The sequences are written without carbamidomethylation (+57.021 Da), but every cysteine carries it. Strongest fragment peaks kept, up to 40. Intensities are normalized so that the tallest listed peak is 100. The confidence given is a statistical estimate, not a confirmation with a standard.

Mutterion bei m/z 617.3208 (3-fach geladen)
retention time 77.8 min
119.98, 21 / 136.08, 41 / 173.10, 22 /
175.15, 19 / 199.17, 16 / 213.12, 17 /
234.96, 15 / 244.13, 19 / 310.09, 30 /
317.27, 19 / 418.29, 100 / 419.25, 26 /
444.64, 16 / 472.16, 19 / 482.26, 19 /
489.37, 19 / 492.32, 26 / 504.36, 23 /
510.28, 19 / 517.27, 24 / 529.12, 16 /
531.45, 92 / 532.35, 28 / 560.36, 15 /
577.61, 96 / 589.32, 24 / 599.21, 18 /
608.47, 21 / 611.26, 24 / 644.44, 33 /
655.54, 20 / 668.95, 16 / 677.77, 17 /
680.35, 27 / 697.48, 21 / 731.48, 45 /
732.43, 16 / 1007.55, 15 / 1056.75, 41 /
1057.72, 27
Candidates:
* YANGGAYPPDLSLITAAR, probability 0.99
PTMs: none | Calculated mass: 1848.9370 Da | Precursor error: +1.9 ppm | Matched intensity: 61% | Bonds covered: 8 of 17 | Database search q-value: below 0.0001 | From protein: Cytochrome c1, heme protein (TGME49_246540, A0A125YTU2) | Protein positions: 258-275 | Precursor neutral mass: 1848.941 Da | Residues the ladder does not order: Y1-Y7, P9-L11
Fragment annotation:
  136.08 imm. Y
  175.15 y(1)
  317.27 y(3)
  418.29 y(4)
  419.25 y(4) 13C
  517.27 b(6)-NH3
  529.12 y(10)++
  531.45 y(5)
  532.35 y(5) 13C
  560.36 b(11)++
  577.61 y(11)++
  644.44 y(6)
  680.35 b(7)-NH3
  697.48 b(7)
  731.48 y(7)
  732.43 y(7) 13C
  1056.75 y(10)
  1057.72 y(10) 13C

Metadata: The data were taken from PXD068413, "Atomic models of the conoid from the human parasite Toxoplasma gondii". Source organism: Toxoplasma gondii. The digestion used trypsin. The instrument used was Orbitrap Eclipse. Fragment masses are of low resolution, good to about 0.5 m/z.